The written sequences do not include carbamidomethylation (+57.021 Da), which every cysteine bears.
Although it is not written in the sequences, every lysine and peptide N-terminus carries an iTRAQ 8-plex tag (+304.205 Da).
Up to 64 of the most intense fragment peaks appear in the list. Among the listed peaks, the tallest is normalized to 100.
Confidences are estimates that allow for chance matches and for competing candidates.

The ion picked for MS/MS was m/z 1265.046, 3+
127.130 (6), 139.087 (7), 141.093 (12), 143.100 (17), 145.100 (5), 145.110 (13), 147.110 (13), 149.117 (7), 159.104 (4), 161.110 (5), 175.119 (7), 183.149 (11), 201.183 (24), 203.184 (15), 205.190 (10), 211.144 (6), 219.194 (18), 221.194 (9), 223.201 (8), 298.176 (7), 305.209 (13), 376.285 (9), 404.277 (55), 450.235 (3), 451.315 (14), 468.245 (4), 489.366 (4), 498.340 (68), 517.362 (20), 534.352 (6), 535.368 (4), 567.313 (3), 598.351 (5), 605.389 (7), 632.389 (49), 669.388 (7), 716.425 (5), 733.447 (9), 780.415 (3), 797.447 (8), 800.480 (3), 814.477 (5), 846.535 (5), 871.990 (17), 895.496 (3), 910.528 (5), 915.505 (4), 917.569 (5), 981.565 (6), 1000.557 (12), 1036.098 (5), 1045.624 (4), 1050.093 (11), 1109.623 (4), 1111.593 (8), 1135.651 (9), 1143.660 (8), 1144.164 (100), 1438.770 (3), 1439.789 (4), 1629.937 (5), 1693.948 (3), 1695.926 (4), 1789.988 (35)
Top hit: VLN[Deamidated]GLKETYNSLGVPISSTVQAIQAM[Oxidation]K isolated at M+2 (90%)
Calculated mass: 3790.1318 Da
Explained intensity: 34%
Protein match: Allophycocyanin beta subunit (apcB, B0JRU8)
Location: 108-134
Precursor neutral mass: 3792.116 Da (M+2 peak)
Fragment assignments:
int(PIS) 298.176
intact tag 305.209
a1 376.285
b1 404.277
y1 451.315
a2 489.366
b2 517.362
y2-CH4SO 534.352
y2 598.351
y3-CH4SO 605.389
b3 632.389
y3 669.388
y4-CH4SO 733.447
y4-NH3 780.415
y4 797.447
b9(2+) 814.477
y5-CH4SO 846.535
y5 910.528
y6-CH4SO 917.569
y6 981.565
y7-CH4SO 1045.624
y7 1109.623
y13-CH4SO 1629.937
y13 1693.948

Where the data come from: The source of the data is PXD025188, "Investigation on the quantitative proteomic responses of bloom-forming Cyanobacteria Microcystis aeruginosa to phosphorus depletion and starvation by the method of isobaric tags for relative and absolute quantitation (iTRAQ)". In terms of species, the sample is from Microcystis aeruginosa. Cleaved with trypsin. Mass spectrometer Q Exactive HF, fragmentation HCD.